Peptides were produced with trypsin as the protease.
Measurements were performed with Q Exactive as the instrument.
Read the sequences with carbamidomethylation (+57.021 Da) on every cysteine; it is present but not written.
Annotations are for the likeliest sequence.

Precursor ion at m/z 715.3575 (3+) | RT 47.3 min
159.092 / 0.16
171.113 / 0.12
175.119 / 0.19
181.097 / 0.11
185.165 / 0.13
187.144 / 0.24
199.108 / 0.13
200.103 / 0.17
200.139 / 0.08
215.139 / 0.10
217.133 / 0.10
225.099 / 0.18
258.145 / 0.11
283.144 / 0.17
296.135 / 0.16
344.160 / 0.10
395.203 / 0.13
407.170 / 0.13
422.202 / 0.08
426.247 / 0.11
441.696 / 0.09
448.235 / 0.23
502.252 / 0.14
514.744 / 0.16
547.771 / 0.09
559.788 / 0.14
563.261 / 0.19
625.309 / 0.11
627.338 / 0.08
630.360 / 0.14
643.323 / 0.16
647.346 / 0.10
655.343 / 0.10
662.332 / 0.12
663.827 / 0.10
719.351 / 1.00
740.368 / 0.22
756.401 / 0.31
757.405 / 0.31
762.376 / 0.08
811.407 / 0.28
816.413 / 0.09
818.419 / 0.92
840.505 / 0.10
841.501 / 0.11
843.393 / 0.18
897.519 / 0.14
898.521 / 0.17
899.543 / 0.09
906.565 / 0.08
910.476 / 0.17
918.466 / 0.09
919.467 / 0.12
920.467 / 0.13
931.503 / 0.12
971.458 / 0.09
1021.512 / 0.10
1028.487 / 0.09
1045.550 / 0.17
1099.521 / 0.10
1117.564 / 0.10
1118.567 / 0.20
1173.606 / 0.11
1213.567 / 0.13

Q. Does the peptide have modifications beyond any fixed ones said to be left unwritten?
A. No.

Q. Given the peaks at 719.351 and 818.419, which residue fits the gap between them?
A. The interval measures 99.068 and matches valine (V), residue mass 99.068.

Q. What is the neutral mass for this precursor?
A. 2143.051 Da, from (m/z − 1.00728) × 3.

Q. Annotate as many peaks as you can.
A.
internal-AV 171.113
y1 175.119
b2 225.099
b3 296.135
b4 395.203
b8++ 422.202
y3 448.235
b10++ 514.744
y4 563.261
b6-H2O 625.309
b6 643.323
y5 662.332
b13++ 663.827
y6 719.351
y7 818.419
b8 843.393
y8 931.503
b9 971.458
b10 1028.487
y9 1045.550
b11 1099.521
y11 1173.606
b12 1213.567

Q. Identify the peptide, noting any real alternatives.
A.
1) SHAVTFAEQGANIVGVDICR - confident

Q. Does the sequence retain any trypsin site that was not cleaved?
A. There are none.

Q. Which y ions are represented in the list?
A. y1, y3, y4, y5, y6, y7, y8, y9 and y11.

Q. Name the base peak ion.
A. What appears at m/z 719.351 is y6, namely the last 6 residues (GVDICR), charge 1+.

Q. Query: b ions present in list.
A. b2, b3, b4, b6, b8, b9, b10, b11, b12 and b13.